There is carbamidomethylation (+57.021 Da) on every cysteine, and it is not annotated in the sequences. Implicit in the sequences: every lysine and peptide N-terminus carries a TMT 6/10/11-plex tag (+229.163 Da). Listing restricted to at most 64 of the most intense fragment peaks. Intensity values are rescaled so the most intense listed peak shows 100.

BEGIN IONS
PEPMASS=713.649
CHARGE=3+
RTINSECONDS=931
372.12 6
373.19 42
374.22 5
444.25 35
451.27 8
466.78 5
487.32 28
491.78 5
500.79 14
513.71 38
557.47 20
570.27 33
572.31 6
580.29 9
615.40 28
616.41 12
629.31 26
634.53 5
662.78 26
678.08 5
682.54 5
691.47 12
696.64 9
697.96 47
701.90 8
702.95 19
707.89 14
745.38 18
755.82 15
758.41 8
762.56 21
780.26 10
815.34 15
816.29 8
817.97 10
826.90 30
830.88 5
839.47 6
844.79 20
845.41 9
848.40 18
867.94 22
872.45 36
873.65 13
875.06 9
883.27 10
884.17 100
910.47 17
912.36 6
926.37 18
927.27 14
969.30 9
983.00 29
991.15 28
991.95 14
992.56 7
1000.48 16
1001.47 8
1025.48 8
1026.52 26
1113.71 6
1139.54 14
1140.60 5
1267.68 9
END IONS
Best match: AADEEAFEDNSEEYIR and a sodium ion in place of a proton (+21.982 Da), position not fixed by the fragments (fairly high, 90%)
Peak labels: 372.12 b2, 373.19 b5^2+, 451.27 y3, 487.32 b3, 513.71 y8^2+, 580.29 y4, 615.40 b9^2+, 691.47 y5-H2O, 697.96 y11^2+, 707.89 p-H2O^3+, 745.38 b5, 762.56 y12^2+, 780.26 b12^2+, 826.90 y13^2+, 844.79 b13^2+, 884.17 y14^2+, 910.47 y7, 926.37 b14^2+, 983.00 b15^2+, 1025.48 y8

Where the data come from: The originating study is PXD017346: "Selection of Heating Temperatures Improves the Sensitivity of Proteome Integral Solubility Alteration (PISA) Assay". Sampled organism(s): Homo sapiens. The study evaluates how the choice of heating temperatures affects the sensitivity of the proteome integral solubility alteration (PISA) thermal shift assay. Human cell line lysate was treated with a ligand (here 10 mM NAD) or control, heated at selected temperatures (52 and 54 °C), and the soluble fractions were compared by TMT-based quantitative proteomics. Experimental condition: material: cell line lysate. The protease used was trypsin. Instrument: Orbitrap Fusion, CID. Fragment tolerance: 0.5 m/z.